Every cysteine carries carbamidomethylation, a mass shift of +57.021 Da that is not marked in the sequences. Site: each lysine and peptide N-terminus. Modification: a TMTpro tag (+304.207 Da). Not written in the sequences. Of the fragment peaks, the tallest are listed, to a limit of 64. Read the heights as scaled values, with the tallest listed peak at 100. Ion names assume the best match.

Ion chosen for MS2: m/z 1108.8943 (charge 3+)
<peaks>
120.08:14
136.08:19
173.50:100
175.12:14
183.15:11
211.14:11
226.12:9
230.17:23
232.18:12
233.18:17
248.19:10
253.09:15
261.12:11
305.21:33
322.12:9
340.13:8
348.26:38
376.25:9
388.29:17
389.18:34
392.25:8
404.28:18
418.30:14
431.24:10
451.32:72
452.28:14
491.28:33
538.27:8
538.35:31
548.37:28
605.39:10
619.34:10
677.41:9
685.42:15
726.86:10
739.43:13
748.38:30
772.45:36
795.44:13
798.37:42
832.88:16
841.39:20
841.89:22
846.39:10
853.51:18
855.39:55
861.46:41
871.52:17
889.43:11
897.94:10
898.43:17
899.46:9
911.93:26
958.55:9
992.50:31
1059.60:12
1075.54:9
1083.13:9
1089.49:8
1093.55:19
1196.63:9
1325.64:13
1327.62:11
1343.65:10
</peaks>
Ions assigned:
imm. F 120.08
imm. Y 136.08
internal HD 253.09
whole tag 305.21
internal SHD-H2O 322.12
internal SHD 340.13
a1 348.26
b1 376.25
y1 451.32
b2 491.28
y2 538.35
b3 619.34
y3 685.42
b4 748.38
y4 772.45
b11++ 798.37
b12-H2O++ 846.39
y5-H2O 853.51
b12++ 855.39
b5 861.46
y5 871.52
b13++ 911.93
y6 958.55
b6 992.50
y7 1059.60
b7-H2O 1075.54
b7 1093.55
b9-H2O 1325.64
b9 1343.65
Peptide: ADQELMTYSHDNIICGITSVSFSK
Conf.: 99%
Molecular formula: C132[13C]14H232N32[15N]4O47S2; Precursor mass error: -1.6 ppm; Bond coverage: 18 of 23; Protein: Guanine nucleotide-binding protein G(I)/G(S)/G(T) subunit beta-1 (Gnb1, P54311); Protein positions: 257-280; Species: Rattus norvegicus

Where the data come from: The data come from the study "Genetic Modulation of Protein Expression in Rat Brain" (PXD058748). organism=Rattus norvegicus. Cleavage enzyme: trypsin. Fragment spectra were generated by HCD and measured on Orbitrap Fusion.